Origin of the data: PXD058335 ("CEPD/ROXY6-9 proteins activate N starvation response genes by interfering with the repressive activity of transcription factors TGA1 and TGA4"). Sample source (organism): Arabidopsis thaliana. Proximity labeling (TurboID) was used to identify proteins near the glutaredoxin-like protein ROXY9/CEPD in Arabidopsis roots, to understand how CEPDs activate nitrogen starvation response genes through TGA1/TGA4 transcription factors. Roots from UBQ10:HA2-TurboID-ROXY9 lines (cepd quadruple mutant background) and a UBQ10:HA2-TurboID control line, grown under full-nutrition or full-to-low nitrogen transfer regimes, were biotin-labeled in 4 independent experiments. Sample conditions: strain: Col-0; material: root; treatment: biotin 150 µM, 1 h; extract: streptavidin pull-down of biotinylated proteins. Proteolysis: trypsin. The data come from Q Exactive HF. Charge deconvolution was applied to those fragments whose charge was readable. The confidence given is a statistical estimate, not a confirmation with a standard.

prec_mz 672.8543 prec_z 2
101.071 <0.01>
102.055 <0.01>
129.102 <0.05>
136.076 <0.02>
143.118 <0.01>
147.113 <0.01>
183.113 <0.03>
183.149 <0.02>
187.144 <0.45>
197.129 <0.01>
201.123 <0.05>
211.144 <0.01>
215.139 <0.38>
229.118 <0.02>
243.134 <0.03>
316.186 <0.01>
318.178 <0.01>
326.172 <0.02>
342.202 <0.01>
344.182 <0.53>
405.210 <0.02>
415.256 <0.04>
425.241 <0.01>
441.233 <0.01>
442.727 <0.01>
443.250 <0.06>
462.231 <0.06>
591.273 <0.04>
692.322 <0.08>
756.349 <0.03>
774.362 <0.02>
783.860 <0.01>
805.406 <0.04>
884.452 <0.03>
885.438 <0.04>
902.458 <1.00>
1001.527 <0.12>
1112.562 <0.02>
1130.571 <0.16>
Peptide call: TLEVPLTEGSGNK
Reliability: confident
Modified residues: none; Chemical formula: C57H97N15O22; Precursor mass error: +0.6 ppm; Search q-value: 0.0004; Precursor neutral mass: 1343.694 Da
Annotated peaks:
  102.055 E immonium
  129.102 y1-H2O
  147.113 y1
  183.149 internal PL-CO
  187.144 a2
  197.129 b2-H2O
  201.123 internal EV-CO
  211.144 internal PL
  215.139 b2
  229.118 internal EV
  243.134 internal LE
  316.186 a3
  318.178 y3
  326.172 b3-H2O
  342.202 internal LEV
  344.182 b3
  405.210 y4
  415.256 a4
  425.241 b4-H2O
  441.233 internal PLTE
  442.727 y9-H2O²⁺
  443.250 b4
  462.231 y5
  591.273 y6
  692.322 y7
  805.406 y8
  884.452 y9-H2O
  885.438 y9-NH3
  902.458 y9
  1001.527 y10
  1112.562 y11-H2O
  1130.571 y11